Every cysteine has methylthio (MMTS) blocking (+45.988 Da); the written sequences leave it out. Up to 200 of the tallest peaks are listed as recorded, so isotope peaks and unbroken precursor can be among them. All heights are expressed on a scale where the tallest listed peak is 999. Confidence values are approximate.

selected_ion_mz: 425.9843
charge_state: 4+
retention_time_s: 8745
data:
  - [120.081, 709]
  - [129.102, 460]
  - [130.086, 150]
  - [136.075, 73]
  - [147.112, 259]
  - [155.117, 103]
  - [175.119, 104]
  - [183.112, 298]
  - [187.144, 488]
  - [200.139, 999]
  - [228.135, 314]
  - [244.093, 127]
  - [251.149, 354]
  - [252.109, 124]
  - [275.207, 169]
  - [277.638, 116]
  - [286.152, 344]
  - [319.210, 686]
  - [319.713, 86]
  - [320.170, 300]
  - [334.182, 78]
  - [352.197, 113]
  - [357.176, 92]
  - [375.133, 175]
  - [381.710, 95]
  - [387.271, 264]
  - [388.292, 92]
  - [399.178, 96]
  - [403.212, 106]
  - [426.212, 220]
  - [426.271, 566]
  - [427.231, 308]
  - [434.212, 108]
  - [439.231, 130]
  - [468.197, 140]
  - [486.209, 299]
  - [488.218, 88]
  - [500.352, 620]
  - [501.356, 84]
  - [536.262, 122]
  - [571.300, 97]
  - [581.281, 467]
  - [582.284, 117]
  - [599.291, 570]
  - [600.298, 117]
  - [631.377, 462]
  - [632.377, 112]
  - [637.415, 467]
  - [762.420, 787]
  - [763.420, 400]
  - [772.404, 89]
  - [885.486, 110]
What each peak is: 762.420 y6 | 120.081 imm(F) | 599.291 b6 | 581.281 b6-H2O | 631.377 y5 | 129.102 y1-H2O | 763.420 y6 M+1 | 486.209 b5 | 147.112 y1 | 375.133 int(MNE) | 275.207 y2 | 130.086 y1-NH3 | 468.197 b5-H2O | 252.109 b3 | 600.298 b6 M+1 | 582.284 b6-H2O M+1 | 632.377 y5 M+1 | 571.300 a6 | 399.178 b4 | 381.710 y6++ | 388.292 y3 | 357.176 int(NEL) | 488.218 int(IMNE)
Likeliest peptide: GGHFSLLNIMNELKK (very strong, 99%)
Modified residues: none
Theoretical neutral mass: 1699.9080 Da
Precursor mass error: +0.1 ppm
Matched intensity: 44%
Backbone bonds with an ion: 9 of 14
Source protein: Chromo domain-containing protein 1 (CHD1, P32657)
Location: 643-657
Species: Saccharomyces cerevisiae
Observed mass: 1699.908 Da
Order not fixed by the main ion series: G1-H3, L7-I9, N11-E12

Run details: Sample origin: Saccharomyces cerevisiae. Experimental condition: material: whole cell lysate, affinity pulldown eluate; medium: YPD; time: mid-exponential phase. Enzymatic digestion was performed using trypsin. Instrument of acquisition: Q Exactive.